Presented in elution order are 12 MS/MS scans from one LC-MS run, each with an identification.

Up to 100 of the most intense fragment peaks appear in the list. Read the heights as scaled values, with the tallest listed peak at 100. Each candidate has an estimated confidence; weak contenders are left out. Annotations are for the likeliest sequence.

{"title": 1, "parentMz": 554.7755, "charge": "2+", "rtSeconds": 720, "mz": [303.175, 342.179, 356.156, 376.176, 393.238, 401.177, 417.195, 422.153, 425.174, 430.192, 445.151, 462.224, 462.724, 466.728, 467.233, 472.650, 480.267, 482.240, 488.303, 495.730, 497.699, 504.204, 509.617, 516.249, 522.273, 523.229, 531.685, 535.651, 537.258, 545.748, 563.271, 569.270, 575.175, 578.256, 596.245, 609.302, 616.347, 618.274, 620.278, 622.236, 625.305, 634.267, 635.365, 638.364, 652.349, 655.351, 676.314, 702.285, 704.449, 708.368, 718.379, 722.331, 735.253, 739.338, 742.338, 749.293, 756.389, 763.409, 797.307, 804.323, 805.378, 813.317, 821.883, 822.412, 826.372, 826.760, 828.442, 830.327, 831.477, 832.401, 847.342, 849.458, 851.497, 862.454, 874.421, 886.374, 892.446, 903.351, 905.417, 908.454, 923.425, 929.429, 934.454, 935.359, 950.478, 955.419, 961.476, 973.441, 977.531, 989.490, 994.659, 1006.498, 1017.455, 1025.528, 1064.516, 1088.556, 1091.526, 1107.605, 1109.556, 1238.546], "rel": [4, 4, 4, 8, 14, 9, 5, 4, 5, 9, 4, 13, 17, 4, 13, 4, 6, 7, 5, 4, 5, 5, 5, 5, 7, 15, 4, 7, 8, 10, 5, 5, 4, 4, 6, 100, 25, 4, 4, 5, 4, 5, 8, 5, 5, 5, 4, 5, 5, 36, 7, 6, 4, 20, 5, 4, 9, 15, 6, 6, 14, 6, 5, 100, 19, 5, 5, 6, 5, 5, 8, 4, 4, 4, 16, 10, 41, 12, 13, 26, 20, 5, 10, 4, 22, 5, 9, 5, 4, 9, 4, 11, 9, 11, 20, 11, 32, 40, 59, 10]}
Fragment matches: 342.179 [int QNV]; 401.177 [b4]; 430.192 [int NVSE]; 466.728 [y8-H2O^2]; 467.233 [y8-NH3^2]; 482.240 [b5-H2O]; 495.730 [y9-NH3^2]; 522.273 [y4]; 569.270 [b6-H2O]; 609.302 [y5]; 708.368 [y6]; 805.378 [y7-NH3]; 822.412 [y7]; 950.478 [y8]; 989.490 [y9-H2O]
Peptide: TGQNVSEAFR
Reliability: very high, 99%
Other candidates: none

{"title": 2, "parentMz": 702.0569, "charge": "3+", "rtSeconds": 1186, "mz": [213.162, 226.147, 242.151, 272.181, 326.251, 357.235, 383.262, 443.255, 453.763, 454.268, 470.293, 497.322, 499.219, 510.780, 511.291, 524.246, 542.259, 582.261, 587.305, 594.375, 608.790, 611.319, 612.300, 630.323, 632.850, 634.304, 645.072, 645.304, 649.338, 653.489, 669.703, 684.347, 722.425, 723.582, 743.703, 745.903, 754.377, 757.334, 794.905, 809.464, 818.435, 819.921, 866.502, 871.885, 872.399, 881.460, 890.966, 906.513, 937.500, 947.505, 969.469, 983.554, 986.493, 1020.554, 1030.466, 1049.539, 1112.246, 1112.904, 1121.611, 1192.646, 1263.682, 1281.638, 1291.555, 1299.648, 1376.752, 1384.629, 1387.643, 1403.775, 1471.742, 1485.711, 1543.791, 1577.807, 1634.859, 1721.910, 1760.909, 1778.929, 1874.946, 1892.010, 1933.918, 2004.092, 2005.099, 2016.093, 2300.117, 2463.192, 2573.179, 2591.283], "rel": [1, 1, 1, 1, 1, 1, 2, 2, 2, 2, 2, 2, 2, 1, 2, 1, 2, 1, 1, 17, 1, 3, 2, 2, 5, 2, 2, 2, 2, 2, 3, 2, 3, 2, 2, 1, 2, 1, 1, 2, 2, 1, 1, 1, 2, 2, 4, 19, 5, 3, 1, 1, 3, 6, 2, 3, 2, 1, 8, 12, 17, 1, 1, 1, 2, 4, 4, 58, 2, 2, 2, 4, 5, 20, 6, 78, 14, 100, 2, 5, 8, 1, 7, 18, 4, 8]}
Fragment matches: 213.162 [b2]; 383.262 [b4]; 453.763 [y8^2]; 470.293 [b5]; 497.322 [y4]; 510.780 [y9^2]; 594.375 [y5]; 722.425 [y6]; 745.903 [y14^2]; 809.464 [y7]; 881.460 [y18-NH3^2]; 906.513 [y8]; 937.500 [y19-H2O^2]; 983.554 [b11]; 1020.554 [y9]; 1121.611 [y10]; 1192.646 [y11]; 1263.682 [y12]; 1376.752 [y13]; 1634.859 [y16]; 1721.910 [y17]; 1760.909 [y18-H2O]; 1778.929 [y18]; 1874.946 [y19-NH3]; 1892.010 [y19]; 2005.099 [y20]
Peptide: VLLGSGSNLAATNPSQPPKPR
Reliability: very high, 99%
Other candidates: none

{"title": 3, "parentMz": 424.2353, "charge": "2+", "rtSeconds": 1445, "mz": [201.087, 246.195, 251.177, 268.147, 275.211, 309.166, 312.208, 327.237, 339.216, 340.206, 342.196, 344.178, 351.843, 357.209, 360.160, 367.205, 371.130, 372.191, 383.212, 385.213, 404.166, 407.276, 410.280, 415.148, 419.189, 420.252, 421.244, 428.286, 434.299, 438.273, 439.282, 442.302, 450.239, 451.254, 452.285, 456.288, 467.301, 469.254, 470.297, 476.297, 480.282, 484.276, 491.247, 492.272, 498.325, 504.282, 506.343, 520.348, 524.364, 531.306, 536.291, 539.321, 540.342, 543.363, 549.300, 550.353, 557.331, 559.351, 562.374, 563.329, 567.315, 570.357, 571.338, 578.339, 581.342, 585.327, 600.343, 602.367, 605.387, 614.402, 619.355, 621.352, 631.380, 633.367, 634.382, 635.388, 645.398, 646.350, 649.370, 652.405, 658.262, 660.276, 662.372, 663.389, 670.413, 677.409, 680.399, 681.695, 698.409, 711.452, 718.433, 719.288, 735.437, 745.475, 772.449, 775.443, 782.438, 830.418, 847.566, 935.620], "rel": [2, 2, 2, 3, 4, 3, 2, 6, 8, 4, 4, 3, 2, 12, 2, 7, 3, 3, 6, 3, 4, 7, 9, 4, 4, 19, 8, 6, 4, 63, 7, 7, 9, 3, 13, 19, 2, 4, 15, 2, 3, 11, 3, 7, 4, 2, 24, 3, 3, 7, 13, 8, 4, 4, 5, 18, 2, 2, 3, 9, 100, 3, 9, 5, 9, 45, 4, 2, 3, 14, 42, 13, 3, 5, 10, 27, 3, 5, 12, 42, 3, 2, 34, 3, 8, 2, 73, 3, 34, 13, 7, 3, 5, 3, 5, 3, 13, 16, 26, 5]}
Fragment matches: 357.209 [b3]; 428.286 [a4]; 438.273 [b4-H2O]; 456.288 [b4]; 470.297 [int KVEL]; 491.247 [y4]; 557.331 [a5]; 567.315 [b5-H2O]; 585.327 [b5]; 619.355 [y5]; 670.413 [a6]; 680.399 [b6-H2O]; 698.409 [b6]
Peptide: EVKVELM
Reliability: very high, 98%
Other candidates: none

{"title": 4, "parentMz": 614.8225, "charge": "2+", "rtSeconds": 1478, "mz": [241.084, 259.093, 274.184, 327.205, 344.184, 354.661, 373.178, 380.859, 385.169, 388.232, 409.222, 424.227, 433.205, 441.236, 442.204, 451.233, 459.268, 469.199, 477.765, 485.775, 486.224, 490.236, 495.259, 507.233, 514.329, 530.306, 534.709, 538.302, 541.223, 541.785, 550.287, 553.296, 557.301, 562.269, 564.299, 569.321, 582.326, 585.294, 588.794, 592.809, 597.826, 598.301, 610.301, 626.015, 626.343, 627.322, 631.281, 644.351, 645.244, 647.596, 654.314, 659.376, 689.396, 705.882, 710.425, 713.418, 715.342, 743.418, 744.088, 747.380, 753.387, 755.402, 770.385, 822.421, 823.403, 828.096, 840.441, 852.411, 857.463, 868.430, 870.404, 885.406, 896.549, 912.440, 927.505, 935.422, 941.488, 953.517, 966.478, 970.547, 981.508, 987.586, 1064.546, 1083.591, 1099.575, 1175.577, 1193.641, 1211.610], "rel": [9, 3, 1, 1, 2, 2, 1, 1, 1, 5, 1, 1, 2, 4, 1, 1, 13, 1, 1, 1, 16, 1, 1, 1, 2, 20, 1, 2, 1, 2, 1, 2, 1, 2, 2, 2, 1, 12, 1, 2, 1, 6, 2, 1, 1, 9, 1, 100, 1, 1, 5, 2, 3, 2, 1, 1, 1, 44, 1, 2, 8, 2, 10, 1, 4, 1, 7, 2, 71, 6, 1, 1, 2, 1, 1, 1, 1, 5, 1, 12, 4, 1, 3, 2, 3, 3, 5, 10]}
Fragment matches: 241.084 [b2-H2O]; 259.093 [b2]; 274.184 [y2]; 327.205 [int LNV]; 344.184 [a3]; 388.232 [y3]; 459.268 [y4]; 469.199 [b4-NH3]; 485.775 [y9^2]; 486.224 [b4]; 530.306 [y5]; 541.785 [y10-NH3^2]; 585.294 [b5]; 627.322 [y6-NH3]; 644.351 [y6]; 743.418 [y7]; 823.403 [b8-H2O]; 840.441 [y8-NH3]; 857.463 [y8]; 953.517 [y9-NH3]; 970.547 [y9]; 1099.575 [y10]
Peptide: [+42.0106]-SELNVNAANVR
Reliability: very high, 99%
Other candidates: none

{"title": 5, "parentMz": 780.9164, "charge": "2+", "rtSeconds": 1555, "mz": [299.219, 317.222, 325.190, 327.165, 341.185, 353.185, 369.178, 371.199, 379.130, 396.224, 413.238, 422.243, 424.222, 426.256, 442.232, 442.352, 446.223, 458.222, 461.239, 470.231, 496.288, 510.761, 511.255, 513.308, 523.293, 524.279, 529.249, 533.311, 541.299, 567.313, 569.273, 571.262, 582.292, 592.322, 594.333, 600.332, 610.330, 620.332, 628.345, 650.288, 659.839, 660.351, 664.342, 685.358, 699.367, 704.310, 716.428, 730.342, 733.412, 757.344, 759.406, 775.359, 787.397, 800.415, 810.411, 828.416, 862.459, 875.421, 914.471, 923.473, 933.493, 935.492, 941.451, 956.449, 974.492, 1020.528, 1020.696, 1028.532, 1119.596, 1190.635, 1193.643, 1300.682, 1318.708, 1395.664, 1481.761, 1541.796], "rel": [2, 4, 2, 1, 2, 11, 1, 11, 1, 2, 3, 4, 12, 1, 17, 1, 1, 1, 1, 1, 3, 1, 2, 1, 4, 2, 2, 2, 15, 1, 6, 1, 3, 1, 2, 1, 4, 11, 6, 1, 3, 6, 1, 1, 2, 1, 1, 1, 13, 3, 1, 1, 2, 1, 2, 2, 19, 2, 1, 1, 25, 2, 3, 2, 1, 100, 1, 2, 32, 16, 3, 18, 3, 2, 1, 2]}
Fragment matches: 317.222 [y3]; 353.185 [b3-H2O]; 371.199 [b3]; 424.222 [b4-H2O]; 442.232 [b4]; 510.761 [y10^2]; 513.308 [a5]; 523.293 [b5-H2O]; 524.279 [b5-NH3]; 541.299 [b5]; 610.330 [b6-H2O]; 620.332 [y6]; 659.839 [y13^2]; 699.367 [b7]; 733.412 [y7]; 800.415 [a8]; 810.411 [b8-H2O]; 828.416 [b8]; 862.459 [y8]; 933.493 [y9]; 1020.528 [y10]; 1028.532 [b10]; 1119.596 [y11]; 1190.635 [y12]; 1300.682 [y13-H2O]; 1318.708 [y13]
Peptide: ELQAVSAEISTDAVK
Reliability: very high, 99%
Other candidates: none

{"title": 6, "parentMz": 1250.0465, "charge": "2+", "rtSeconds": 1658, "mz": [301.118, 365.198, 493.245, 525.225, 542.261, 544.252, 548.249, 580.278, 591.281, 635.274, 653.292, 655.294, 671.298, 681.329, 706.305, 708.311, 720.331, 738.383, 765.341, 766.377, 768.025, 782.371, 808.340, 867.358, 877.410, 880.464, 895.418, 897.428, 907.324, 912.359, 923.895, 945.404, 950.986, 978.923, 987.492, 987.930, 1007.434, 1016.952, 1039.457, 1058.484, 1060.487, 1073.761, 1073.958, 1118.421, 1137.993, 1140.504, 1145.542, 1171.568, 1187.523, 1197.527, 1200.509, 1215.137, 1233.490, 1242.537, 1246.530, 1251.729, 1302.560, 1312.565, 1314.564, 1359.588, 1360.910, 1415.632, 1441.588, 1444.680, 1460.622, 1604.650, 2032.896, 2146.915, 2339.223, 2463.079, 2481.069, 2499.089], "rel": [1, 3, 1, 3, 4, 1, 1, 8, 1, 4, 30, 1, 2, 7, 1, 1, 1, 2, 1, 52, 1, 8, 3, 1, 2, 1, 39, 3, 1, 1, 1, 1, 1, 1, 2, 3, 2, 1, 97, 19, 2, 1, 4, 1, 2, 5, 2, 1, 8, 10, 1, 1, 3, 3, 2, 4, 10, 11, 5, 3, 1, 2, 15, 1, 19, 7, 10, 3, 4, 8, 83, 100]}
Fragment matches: 301.118 [int QDG]; 493.245 [y4]; 525.225 [b5]; 580.278 [y5]; 635.274 [b6-H2O]; 653.292 [b6]; 681.329 [y6]; 738.383 [a7]; 765.341 [y7-NH3]; 766.377 [b7]; 782.371 [y7]; 867.358 [y15^2]; 877.410 [b8-H2O]; 895.418 [b8]; 923.895 [y16^2]; 978.923 [y17-H2O^2]; 987.930 [y17^2]; 1007.434 [y18-H2O^2]; 1039.457 [y9]; 1058.484 [b9]; 1073.958 [y19^2]; 1137.993 [y20^2]; 1140.504 [y10]; 1187.523 [b10]; 1197.527 [y11]; 1302.560 [b11]; 1312.565 [y12]; 1359.588 [b12]; 1441.588 [y13]; 1460.622 [b13]; 1604.650 [y14]; 2146.915 [y19]; 2499.089 [precursor]
Peptide: [-17.0265]-QLQDGQIEYEDGTPC[+57.0215]TTSQM[+15.9949]AK
Reliability: very high, 99%
Other candidates: none

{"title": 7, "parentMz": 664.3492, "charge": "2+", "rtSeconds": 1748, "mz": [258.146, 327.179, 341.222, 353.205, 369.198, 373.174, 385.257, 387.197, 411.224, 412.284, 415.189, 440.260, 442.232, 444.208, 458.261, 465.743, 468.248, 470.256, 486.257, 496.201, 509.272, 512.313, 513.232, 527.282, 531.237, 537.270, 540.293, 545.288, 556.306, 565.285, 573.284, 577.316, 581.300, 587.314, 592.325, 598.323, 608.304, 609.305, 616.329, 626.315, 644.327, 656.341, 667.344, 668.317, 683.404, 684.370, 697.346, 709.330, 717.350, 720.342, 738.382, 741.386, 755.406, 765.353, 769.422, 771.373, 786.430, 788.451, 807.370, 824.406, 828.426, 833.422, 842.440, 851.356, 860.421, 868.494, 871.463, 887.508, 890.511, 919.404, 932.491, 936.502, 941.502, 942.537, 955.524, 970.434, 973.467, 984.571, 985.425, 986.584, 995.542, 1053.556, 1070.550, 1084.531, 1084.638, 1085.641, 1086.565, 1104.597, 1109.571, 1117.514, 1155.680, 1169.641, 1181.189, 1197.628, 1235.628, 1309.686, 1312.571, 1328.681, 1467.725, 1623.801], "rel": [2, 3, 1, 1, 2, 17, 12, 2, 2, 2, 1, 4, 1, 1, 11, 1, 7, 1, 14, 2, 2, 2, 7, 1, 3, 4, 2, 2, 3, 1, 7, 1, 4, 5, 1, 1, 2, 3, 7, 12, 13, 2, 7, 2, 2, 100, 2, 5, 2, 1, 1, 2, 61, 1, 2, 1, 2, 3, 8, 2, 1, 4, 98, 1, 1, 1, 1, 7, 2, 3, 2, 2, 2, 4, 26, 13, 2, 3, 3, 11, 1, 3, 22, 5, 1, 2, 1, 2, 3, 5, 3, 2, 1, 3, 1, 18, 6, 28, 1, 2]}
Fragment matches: 258.146 [b3]; 369.198 [y7-H2O^2]; 373.174 [b4]; 385.257 [y3]; 458.261 [a5]; 468.248 [b5-H2O]; 486.257 [b5]; 573.284 [b6]; 587.314 [y5]; 592.325 [y11^2]; 616.329 [a7]; 626.315 [b7-H2O]; 644.327 [b7]; 667.344 [y6-NH3]; 684.370 [y6]; 738.382 [y7-NH3]; 741.386 [b8]; 755.406 [y7]; 842.440 [y8]; 955.524 [y9]; 1070.550 [y10]
Peptide: SGLDLSAPSDPLR
Reliability: very high, 99%
Other candidates: none

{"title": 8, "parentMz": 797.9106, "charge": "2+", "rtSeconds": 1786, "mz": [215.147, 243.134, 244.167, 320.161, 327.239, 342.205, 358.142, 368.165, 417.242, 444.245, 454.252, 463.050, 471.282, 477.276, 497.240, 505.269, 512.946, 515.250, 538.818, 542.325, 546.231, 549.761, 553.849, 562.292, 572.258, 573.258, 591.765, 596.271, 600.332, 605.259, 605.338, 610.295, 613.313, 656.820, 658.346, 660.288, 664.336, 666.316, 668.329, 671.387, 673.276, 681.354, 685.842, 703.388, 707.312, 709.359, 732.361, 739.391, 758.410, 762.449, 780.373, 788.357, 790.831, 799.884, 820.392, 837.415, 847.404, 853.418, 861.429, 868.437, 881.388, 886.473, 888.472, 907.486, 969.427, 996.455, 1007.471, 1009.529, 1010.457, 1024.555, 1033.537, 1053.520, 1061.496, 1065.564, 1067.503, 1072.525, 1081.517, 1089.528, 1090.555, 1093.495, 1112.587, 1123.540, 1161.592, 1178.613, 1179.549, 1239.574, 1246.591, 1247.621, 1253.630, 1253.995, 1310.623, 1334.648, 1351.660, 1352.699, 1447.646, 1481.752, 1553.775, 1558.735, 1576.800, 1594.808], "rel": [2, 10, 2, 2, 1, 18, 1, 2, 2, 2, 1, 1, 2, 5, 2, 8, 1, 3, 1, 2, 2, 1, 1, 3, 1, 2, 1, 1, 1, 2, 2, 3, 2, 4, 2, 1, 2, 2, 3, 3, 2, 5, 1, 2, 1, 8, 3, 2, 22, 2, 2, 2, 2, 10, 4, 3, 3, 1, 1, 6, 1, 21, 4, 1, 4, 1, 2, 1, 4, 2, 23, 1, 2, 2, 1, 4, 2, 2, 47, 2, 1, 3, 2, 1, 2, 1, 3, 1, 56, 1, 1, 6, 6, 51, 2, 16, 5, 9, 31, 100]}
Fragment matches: 243.134 [b2]; 244.167 [y2]; 320.161 [int VYG]; 342.205 [b3]; 368.165 [int YGF]; 477.276 [a4]; 505.269 [b4]; 542.325 [y5]; 562.292 [b5]; 668.329 [y12-NH3^2]; 671.387 [y6]; 709.359 [b6]; 732.361 [y13-H2O^2]; 758.410 [y7]; 820.392 [b7-NH3]; 837.415 [b7]; 886.473 [y8]; 1033.537 [y9]; 1090.555 [y10]; 1253.630 [y11]; 1334.648 [b12-NH3]; 1351.660 [b12]; 1352.699 [y12]; 1481.752 [y13]
Peptide: IEVYGFQSEANLPK
Reliability: very high, 99%
Other candidates: none

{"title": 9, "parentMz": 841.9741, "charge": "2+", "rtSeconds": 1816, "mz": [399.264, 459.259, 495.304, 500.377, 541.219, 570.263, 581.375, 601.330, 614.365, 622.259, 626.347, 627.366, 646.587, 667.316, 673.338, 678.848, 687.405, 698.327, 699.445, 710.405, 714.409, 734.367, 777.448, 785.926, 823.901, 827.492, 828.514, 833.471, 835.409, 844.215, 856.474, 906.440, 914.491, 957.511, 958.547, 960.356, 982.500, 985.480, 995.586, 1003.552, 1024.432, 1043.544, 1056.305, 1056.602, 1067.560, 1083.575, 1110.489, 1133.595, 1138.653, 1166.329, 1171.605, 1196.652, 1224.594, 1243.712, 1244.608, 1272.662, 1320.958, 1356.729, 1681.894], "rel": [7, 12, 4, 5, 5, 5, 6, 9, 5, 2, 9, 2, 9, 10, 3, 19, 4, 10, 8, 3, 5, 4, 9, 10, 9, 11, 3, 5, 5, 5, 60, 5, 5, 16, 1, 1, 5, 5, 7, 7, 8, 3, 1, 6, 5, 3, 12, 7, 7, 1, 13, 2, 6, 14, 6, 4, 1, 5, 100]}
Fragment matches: 399.264 [int IALT]; 601.330 [y5]; 627.366 [b6]; 827.492 [b8]; 833.471 [precursor-NH3^2]; 856.474 [y8]; 957.511 [y9]; 995.586 [b10]; 1171.605 [y11]; 1272.662 [y12]
Peptide: IIALTDVTPASVQQAR
Reliability: high, 90%
Other candidates: none

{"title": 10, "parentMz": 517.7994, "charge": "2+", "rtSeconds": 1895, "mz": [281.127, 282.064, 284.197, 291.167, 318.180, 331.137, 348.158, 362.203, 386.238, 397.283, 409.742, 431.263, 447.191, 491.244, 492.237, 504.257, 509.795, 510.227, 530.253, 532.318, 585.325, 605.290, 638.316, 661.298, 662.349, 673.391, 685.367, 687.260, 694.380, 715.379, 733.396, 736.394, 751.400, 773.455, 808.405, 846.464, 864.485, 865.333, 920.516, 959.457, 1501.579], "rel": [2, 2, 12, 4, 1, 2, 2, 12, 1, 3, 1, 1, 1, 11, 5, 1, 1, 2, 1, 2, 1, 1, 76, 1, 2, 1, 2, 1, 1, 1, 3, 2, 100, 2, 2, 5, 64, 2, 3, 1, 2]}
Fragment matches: 284.197 [b3]; 291.167 [y3]; 348.158 [int FEA]; 362.203 [y4]; 397.283 [b4]; 491.244 [y5]; 638.316 [y6]; 673.391 [b6]; 733.396 [y7-H2O]; 751.400 [y7]; 846.464 [y8-H2O]; 864.485 [y8]
Peptide: GLLLFEASGK
Reliability: very high, 99%
Other candidates: none

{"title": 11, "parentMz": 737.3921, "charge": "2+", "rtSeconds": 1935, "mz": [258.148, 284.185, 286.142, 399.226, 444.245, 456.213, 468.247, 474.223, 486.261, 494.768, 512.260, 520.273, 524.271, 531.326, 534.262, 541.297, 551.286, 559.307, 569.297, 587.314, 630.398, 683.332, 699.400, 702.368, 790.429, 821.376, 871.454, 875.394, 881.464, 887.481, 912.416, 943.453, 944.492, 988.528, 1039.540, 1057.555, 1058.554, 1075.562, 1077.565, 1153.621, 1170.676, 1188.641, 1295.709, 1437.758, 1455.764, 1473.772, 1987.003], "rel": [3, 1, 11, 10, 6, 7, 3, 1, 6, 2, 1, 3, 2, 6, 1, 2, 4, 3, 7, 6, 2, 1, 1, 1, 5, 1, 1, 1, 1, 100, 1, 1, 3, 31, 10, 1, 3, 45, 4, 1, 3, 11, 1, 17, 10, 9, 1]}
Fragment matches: 258.148 [a3]; 286.142 [b3]; 399.226 [b4]; 444.245 [y8^2]; 468.247 [b5-H2O]; 486.261 [b5]; 494.768 [y9^2]; 531.326 [y5]; 569.297 [b6-H2O]; 587.314 [b6]; 630.398 [y6]; 790.429 [y7]; 887.481 [y8]; 943.453 [b9]; 988.528 [y9]; 1057.555 [y10-H2O]; 1075.562 [y10]; 1188.641 [y11]; 1473.772 [precursor]
Peptide: DGLLSTPC[+57.0215]VSAVVR
Reliability: very high, 99%
Other candidates: none

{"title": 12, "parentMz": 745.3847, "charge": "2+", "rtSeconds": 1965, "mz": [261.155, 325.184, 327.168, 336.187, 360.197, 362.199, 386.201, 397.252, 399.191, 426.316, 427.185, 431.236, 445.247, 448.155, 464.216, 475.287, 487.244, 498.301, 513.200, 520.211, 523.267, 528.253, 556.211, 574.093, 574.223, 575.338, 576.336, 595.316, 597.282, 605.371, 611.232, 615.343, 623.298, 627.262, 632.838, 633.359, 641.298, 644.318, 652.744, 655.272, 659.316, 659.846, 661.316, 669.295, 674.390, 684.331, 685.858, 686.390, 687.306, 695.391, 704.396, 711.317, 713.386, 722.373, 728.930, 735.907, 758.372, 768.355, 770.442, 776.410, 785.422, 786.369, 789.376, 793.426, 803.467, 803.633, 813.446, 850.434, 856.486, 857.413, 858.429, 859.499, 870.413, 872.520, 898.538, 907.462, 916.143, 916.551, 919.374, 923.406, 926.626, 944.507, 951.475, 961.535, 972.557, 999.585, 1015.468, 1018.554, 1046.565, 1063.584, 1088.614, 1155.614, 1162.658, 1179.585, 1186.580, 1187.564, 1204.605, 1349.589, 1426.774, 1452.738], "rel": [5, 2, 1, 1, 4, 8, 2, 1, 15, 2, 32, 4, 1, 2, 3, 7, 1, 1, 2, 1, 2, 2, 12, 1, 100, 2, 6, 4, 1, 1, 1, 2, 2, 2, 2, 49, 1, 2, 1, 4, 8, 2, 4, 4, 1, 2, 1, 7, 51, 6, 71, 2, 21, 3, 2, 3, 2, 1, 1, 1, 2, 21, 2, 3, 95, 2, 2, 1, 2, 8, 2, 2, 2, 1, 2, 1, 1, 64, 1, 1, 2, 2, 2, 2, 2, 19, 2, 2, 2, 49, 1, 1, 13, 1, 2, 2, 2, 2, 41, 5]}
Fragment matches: 261.155 [y2]; 360.197 [int VM[+15.9949]I]; 362.199 [y3]; 399.191 [a4]; 427.185 [b4]; 431.236 [int M[+15.9949]IVA]; 475.287 [y4]; 556.211 [b5-H2O]; 574.223 [b5]; 576.336 [y5]; 615.343 [y6-H2O]; 633.359 [y6]; 669.295 [b6-H2O]; 686.390 [y7-H2O]; 687.306 [b6]; 704.396 [y7]; 713.386 [precursor-CH4SO^2]; 722.373 [b7-CH4SO]; 768.355 [b7-H2O]; 786.369 [b7]; 803.467 [y8]; 850.434 [b9-CH4SO]; 857.413 [b8]; 898.538 [y9-H2O]; 916.551 [y9]; 951.475 [b10-CH4SO]; 999.585 [y10-CH4SO]; 1015.468 [b10]; 1046.565 [y10-NH3]; 1063.584 [y10]; 1162.658 [y11]
Peptide: [-17.0265]-QTDVM[+15.9949]IVAGTLTNK
Reliability: very high, 99%
Other candidates: none

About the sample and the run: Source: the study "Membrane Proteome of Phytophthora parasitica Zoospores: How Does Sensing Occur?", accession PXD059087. The sample material stems from Phytophthora nicotianae. Experimental condition: material: zoospore flagella membrane fraction; time: zoospore stage; medium: V8 liquid medium, then 2% water agar for 7 days, zoospores released in water; extract: membrane-enriched (Mem-PER), SDS-PAGE gel band in-gel tryptic digest. Proteolytic enzyme: trypsin. The peptides were measured on timsTOF Pro.